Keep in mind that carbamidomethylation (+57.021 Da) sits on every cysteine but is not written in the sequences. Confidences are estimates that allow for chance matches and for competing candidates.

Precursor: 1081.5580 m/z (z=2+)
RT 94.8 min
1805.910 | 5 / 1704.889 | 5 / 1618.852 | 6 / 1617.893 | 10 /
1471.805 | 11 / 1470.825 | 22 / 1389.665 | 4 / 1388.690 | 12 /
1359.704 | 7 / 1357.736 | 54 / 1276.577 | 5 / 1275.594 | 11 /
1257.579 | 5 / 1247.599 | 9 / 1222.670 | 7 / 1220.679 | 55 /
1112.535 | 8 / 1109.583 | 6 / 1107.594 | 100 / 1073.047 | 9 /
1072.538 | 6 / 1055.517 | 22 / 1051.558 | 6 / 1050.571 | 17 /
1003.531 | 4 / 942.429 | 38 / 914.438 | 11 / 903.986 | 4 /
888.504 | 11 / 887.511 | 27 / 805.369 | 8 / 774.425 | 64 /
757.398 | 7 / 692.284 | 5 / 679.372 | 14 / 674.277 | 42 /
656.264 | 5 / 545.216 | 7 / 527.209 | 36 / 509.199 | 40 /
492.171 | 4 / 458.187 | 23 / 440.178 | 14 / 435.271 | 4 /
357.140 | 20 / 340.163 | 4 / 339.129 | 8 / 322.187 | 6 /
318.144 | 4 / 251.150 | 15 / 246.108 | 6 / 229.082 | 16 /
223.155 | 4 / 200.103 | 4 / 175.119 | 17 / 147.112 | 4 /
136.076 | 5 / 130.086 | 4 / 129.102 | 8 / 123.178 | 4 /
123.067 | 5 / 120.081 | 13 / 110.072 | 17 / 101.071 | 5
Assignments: 175.119 (y1 +R), 322.187 (y2 +F), 435.271 (y3 +L), 774.425 (y6 +PNQ), 887.511 (y7 +L), 1050.571 (y8 +Y), 1107.594 (y9 +G), 1220.679 (y10 +L), 1357.736 (y11 +H), 679.372 (y11++), 1470.825 (y12 +L), 1617.893 (y13 +F), 229.082 (b2 +(fo)-EA), 357.140 (b3 +Q), 458.187 (b4 +T), 545.216 (b5 +S), 692.284 (b6 +F), 805.369 (b7 +L), 942.429 (b8 +H), 1055.517 (b9 +L), 1112.535 (b10 +G), 1275.594 (b11 +Y), 1388.690 (b12 +L), 757.398 (y6-NH3), 339.129 (b3-H2O), 440.178 (b4-H2O), 527.209 (b5-H2O), 674.277 (b6-H2O), 1257.579 (b11-H2O), 914.438 (a8), 1247.599 (a11), 1073.047 (parent-NH3++), 200.103 (internal-AQ), 223.155 (internal-LH-CO), 251.150 (internal-LH), 340.163 (internal-PNQ), 101.071 (imm Q), 110.072 (imm H), 120.081 (imm F), 136.076 (imm Y)
First choice: (fo)-EAQTSFLHLGYLPNQLFR
Probability: 90%
Close rivals: n/a
Modified residues: formylation on the N-terminus
Mass error: +2.7 ppm
From protein: ATP-dependent RNA helicase DDX1 (DDX1, Q92499)
Position in protein: 721-738
Neutral mass: 2161.101 Da
Order taken from the database: E1-A2, P13-Q15

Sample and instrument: Taxon: Homo sapiens. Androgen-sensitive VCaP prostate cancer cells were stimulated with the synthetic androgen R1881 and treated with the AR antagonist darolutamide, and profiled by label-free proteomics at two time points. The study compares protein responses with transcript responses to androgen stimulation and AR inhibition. Sample conditions: strain: VCaP; material: prostate cancer cell line. Cleavage enzyme: trypsin. These are HCD spectra acquired on Q Exactive Plus.